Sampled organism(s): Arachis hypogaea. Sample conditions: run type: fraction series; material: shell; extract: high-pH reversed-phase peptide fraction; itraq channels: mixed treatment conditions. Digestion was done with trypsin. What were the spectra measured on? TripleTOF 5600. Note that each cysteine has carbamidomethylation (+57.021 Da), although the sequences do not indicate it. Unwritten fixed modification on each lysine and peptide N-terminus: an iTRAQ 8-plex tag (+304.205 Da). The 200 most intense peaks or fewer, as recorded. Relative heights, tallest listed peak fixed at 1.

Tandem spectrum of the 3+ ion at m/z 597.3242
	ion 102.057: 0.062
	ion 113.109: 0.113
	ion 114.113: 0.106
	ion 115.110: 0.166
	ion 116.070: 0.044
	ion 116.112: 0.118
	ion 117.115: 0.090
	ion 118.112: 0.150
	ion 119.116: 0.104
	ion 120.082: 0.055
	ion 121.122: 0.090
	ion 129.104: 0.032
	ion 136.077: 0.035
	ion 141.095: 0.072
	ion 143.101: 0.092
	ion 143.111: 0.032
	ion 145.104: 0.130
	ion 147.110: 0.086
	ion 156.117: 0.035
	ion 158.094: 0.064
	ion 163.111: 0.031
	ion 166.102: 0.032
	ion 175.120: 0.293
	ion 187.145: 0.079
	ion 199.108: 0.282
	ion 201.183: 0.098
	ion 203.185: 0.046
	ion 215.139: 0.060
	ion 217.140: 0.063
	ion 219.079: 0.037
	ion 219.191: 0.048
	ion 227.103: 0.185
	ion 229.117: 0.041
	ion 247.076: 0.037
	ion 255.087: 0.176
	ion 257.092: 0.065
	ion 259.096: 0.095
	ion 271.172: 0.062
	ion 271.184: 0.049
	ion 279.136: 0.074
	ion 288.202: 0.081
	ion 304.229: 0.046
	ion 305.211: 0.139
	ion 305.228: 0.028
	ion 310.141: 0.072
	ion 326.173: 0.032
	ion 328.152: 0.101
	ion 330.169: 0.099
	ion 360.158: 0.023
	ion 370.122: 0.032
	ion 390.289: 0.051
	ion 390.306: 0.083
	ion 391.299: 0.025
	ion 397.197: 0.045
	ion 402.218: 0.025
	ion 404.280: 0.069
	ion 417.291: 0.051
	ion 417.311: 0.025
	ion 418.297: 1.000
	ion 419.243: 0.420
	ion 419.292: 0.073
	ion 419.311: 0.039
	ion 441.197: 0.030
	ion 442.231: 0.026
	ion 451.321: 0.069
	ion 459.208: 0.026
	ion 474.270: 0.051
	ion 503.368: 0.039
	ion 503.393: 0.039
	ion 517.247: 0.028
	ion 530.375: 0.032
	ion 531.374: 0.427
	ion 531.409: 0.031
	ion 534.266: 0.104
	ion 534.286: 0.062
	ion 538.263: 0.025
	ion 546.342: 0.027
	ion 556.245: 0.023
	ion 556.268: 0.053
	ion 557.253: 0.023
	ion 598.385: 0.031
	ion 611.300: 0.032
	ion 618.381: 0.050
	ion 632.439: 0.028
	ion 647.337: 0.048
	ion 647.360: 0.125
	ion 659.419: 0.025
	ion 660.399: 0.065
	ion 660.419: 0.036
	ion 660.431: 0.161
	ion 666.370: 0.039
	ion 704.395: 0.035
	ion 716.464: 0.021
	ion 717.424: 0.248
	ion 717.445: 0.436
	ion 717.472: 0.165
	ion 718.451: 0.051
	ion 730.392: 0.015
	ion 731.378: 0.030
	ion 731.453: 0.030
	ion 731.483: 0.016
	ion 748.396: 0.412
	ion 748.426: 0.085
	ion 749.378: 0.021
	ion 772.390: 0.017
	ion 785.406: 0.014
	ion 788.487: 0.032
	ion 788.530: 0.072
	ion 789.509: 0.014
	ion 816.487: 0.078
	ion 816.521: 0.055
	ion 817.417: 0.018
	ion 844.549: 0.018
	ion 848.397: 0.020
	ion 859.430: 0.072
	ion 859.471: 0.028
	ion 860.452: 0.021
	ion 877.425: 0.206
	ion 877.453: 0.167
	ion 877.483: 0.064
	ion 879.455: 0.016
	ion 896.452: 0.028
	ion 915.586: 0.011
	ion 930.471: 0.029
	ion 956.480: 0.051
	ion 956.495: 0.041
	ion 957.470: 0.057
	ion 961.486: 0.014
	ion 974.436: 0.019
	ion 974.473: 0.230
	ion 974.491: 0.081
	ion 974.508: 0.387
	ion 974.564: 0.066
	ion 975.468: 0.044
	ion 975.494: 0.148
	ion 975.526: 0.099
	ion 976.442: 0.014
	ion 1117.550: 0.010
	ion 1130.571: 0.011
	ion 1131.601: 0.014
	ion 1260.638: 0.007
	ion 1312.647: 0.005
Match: LIEGVPETLDMLR (confidence 99%)
Modified residues: only the fixed ones | Precursor error: -25.4 ppm | Share of listed intensity explained: 54% | Cleavages seen: 12 of 12 | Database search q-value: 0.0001 | Neutral mass: 1788.951 Da | Residues the ladder does not order: none
Peak assignments: 113.109 [tag reporter]; 114.113 [tag reporter]; 115.110 [tag reporter]; 116.112 [tag reporter]; 117.115 [tag reporter]; 118.112 [tag reporter]; 119.116 [tag reporter]; 121.122 [tag reporter]; 158.094 [y1-NH3]; 175.120 [y1]; 187.145 [internal TL-CO]; 199.108 [internal PE-CO]; 215.139 [internal TL]; 219.079 [internal DM-CO]; 227.103 [internal PE]; 229.117 [internal LD]; 247.076 [internal DM]; 271.172 [y2-NH3]; 288.202 [y2]; 305.211 [tag ion]; 310.141 [internal PET-H2O]; 326.173 [internal VPE]; 328.152 [internal PET]; 360.158 [internal LDM]; 390.306 [a1]; 402.218 [y3-NH3]; 418.297 [b1]; 419.243 [y3]; 459.208 [internal ETLD]; 503.393 [a2]; 517.247 [y4-NH3]; 531.374 [b2]; 534.266 [y4]; 632.439 [a3]; 647.360 [y5]; 660.419 [b3]; 717.445 [b4]; 718.451 [b4 iso1]; 730.392 [y6-H2O]; 731.378 [y6-NH3]; 748.396 [y6]; 816.521 [b5]; 859.430 [y7-H2O]; 877.453 [y7]; 956.480 [y8-H2O]; 957.470 [y8-NH3]; 974.491 [y8]; 1130.571 [y10]